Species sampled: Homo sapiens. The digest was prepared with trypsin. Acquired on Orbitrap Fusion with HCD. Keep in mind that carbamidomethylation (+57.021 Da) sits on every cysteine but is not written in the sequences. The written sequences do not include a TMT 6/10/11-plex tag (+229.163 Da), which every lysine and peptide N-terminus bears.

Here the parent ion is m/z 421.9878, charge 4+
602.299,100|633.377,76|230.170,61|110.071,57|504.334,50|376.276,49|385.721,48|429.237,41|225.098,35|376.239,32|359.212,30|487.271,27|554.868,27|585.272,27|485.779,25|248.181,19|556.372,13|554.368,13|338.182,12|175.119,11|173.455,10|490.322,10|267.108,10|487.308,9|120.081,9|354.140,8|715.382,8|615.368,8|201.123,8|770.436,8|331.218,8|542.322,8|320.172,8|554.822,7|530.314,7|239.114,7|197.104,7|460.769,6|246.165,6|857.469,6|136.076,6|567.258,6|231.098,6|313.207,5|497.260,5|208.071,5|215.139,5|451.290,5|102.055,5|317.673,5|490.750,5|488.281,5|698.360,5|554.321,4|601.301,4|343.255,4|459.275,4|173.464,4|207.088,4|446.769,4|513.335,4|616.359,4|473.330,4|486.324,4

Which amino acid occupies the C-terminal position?
The residue is lysine (K).

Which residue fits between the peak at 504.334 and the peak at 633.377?
That is a gap of 129.043, so it matches glutamate (E) (residue mass 129.043).

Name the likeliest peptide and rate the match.
EQDLLSHEQK 99%

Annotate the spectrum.
m/z 376.276: y1
m/z 504.334: y2
m/z 633.377: y3
m/z 770.436: y4
m/z 385.721: y4²⁺
m/z 857.469: y5
m/z 429.237: y5²⁺
m/z 485.779: y6²⁺
m/z 542.322: y7²⁺
m/z 359.212: b1
m/z 487.271: b2
m/z 602.299: b3
m/z 715.382: b4
m/z 486.324: y2-H2O
m/z 487.308: y2-NH3
m/z 615.368: y3-H2O
m/z 585.272: b3-NH3
m/z 698.360: b4-NH3
m/z 331.218: a1
m/z 459.275: a2
m/z 197.104: internal SH-CO
m/z 201.123: internal LS
m/z 207.088: internal SH-H2O
m/z 225.098: internal SH
m/z 239.114: internal HE-CO
m/z 267.108: internal HE
m/z 320.172: internal LSH-H2O
m/z 338.182: internal LSH
m/z 354.140: internal SHE
m/z 102.055: Imm-E
m/z 110.071: Imm-H
m/z 230.170: whole tag